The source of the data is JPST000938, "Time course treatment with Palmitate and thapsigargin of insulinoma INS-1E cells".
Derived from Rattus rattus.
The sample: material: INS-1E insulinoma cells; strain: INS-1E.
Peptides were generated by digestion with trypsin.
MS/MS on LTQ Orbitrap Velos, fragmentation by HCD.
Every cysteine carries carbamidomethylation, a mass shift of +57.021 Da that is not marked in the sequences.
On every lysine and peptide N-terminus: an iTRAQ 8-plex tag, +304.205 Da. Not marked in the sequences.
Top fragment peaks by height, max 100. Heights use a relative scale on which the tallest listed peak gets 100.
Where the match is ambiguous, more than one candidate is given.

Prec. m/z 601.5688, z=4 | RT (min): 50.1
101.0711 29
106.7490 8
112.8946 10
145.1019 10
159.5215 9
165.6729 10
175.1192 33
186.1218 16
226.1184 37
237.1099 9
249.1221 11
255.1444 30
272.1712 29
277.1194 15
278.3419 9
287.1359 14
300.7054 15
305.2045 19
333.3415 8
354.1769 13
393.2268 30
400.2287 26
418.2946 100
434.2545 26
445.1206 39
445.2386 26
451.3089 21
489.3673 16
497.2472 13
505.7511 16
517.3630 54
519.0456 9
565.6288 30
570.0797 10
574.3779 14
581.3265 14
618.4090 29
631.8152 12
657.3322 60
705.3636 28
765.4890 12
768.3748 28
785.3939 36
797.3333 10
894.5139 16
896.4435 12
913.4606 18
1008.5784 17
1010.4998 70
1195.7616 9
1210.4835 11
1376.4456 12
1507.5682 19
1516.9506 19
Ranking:
1. LVTFENVTGQPQQGAEQPR (confidence 99%)
Elemental formula: C97[13C]7H167N30[15N]O34; Intensity explained: 61%; Bonds covered: 13 of 18; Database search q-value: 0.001; Neutral mass: 2402.246 Da
Identified fragments:
101.07 → Imm-Q
175.12 → y1
226.12 → internal QP
249.12 → internal TF
255.14 → y2-NH3
272.17 → y2
277.12 → internal FE
287.14 → internal TGQ
354.18 → internal QPQ
400.23 → y3
418.29 → b1
489.37 → a2
497.25 → y9-NH3 2+
505.75 → y9 2+
517.36 → b2
618.41 → b3
657.33 → y6
765.49 → b4
768.37 → y7-NH3
785.39 → y7
894.51 → b5
913.46 → y8
1008.58 → b6
1010.50 → y9